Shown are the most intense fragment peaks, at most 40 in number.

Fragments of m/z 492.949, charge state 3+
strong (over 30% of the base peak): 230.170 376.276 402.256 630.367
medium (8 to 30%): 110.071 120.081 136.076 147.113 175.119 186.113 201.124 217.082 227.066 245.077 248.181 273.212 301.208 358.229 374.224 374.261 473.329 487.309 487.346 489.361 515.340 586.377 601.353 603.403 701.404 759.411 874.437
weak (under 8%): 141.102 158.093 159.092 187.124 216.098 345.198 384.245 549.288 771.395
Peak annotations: 376.276 is y1 +K(tmt); 489.361 is y2 +L; 603.403 is y3 +N; 301.208 is b1 +(tmt)-A; 402.256 is b2 +T; 515.340 is b3 +L; 630.367 is b4 +D; 759.411 is b5 +E; 874.437 is b6 +D; 586.377 is y3-NH3; 701.404 is y4-NH3; 384.245 is b2-H2O; 273.212 is a1; 374.261 is a2; 487.346 is a3; 217.082 is int. DE-CO; 227.066 is int. DE-H2O; 245.077 is int. DE; 230.170 is whole tag
Proposed sequence: (tmt)-ATLDEDNLK(tmt)
Confidence in the match: very high, 99%
Formula: C58[13C]8H111N13[15N]2O22
Calculated mass: 1475.8237 Da
Bond coverage: 8 of 8
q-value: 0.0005
Source protein: Heat shock 70 kDa protein cognate 4 (Hsc70-4, P11147)
Taxon: Drosophila melanogaster
Observed mass: 1475.825 Da

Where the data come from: Origin (species): Drosophila melanogaster. The sample: extract: iPOND streptavidin pull-down of EdU-labelled nascent chromatin; multiplexed conditions: EdU pulse and thymidine chase replicates. Proteolytic enzyme: trypsin. Fragmentation technique: HCD.